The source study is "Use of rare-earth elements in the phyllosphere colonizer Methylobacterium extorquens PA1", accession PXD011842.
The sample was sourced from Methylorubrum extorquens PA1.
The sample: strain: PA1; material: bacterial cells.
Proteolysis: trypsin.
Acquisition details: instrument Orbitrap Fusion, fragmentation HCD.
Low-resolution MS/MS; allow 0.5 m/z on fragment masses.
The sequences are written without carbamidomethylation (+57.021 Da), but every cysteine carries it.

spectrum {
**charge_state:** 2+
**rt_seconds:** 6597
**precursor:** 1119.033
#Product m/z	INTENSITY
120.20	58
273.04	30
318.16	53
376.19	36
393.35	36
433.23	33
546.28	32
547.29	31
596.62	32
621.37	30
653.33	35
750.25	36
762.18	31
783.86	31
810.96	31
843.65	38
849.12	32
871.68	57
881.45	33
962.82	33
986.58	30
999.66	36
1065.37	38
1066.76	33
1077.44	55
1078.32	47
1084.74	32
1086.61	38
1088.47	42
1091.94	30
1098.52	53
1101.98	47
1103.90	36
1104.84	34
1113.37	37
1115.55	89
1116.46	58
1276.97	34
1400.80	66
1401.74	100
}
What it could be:
1. LGFLDYQPSDDAFFDLFAR [90%]
Chemical formula: C106H145N23O31; Matched intensity: 18%; Neutral mass: 2236.051 Da
What each peak is: 120.20 [imm F], 318.16 [b_3], 393.35 [y_3], 546.28 [b_5], 621.37 [y_5], 986.58 [y_8], 1400.80 [y_12]